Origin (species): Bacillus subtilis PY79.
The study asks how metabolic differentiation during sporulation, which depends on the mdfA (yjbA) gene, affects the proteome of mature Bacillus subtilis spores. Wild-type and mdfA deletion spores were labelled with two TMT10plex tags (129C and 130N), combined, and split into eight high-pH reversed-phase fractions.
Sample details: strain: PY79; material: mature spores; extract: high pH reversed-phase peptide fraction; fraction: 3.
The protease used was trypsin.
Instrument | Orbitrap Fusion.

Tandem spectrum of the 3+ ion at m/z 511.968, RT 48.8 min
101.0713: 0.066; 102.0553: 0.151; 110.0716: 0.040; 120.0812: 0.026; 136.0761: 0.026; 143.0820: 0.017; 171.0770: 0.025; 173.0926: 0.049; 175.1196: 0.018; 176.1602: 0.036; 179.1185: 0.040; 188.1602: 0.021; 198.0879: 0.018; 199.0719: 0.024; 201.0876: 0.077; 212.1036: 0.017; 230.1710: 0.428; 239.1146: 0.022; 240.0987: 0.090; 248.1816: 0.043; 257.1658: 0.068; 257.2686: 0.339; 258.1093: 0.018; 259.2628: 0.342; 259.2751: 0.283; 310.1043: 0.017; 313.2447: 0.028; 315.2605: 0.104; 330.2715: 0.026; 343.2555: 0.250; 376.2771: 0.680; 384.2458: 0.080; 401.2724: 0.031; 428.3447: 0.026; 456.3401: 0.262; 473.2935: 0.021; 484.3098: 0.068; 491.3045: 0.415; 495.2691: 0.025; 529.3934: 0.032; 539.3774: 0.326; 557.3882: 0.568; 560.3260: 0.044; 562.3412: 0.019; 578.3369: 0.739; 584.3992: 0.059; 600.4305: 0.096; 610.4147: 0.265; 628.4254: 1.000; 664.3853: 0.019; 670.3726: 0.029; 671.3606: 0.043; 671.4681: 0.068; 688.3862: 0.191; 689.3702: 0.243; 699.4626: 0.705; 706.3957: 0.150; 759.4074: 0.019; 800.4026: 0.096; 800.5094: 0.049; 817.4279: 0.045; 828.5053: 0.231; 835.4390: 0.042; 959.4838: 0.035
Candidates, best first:
1. (+229.16)-ILTAAEQSDK(+229.16): near certain, 99%
Chemical formula: C61[13C]8H118N14[15N]2O22
Calculated mass: 1532.8816 Da
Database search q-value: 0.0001
Fragment assignments: immonium Q = 101.0713, immonium E = 102.0553, int(AA) = 143.0820, int(TA) = 173.0926, int(AE) = 201.0876, intact tag = 230.1710, int(EQ-H2O) = 240.0987, int(EQ) = 258.1093, a1+ = 315.2605, b1+ = 343.2555, y1+ = 376.2771, a2+ = 428.3447, b2+ = 456.3401, y2-H2O+ = 473.2935, y2+ = 491.3045, a3+ = 529.3934, b3-H2O+ = 539.3774, b3+ = 557.3882, y3-H2O+ = 560.3260, y3+ = 578.3369, a4+ = 600.4305, b4-H2O+ = 610.4147, b4+ = 628.4254, a5+ = 671.4681, y4-H2O+ = 688.3862, y4-NH3+ = 689.3702, b5+ = 699.4626, y4+ = 706.3957, a6+ = 800.5094, y5-H2O+ = 817.4279, b6+ = 828.5053, y5+ = 835.4390